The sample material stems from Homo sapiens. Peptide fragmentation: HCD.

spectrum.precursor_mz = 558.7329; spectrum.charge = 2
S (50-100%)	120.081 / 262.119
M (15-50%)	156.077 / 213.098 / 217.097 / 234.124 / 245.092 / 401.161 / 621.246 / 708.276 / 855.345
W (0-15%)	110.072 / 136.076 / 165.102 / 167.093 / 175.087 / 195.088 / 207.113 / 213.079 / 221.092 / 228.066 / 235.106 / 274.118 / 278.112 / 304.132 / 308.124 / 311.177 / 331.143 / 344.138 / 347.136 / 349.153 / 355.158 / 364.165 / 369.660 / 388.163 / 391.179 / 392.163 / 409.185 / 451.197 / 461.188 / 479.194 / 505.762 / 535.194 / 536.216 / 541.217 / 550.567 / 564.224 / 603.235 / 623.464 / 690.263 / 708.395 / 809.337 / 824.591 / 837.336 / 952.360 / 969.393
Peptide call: FNFSGYGMGH
Confidence: very strong, 99%
Monoisotopic mass: 1115.4495 Da
Mass error: +1.6 ppm
From protein: Glycine receptor subunit alpha-2 (GLRA2, P23416)
Residues the ladder does not order: none
Peak annotations:
mz,ion
120.081,imm. F
262.119,b2
708.276,y7
213.098,y2
156.077,y1
621.246,y6
217.097,int(FS-H2O)
401.161,y4
855.345,y8
245.092,b2-NH3
234.124,a2
110.072,imm. H
344.138,y3
969.393,y9
564.224,y5
837.336,y8-H2O
690.263,y7-H2O
195.088,y2-H2O
136.076,imm. Y
409.185,b3
207.113,int(FS-CO)
235.106,int(FS)
952.360,y9-NH3
278.112,int(GYG)
392.163,b3-NH3
479.194,b4-NH3
221.092,int(GY)
391.179,b3-H2O
331.143,int(NFS-H2O)
349.153,int(NFS)
308.124,int(SGY)
536.216,b5-NH3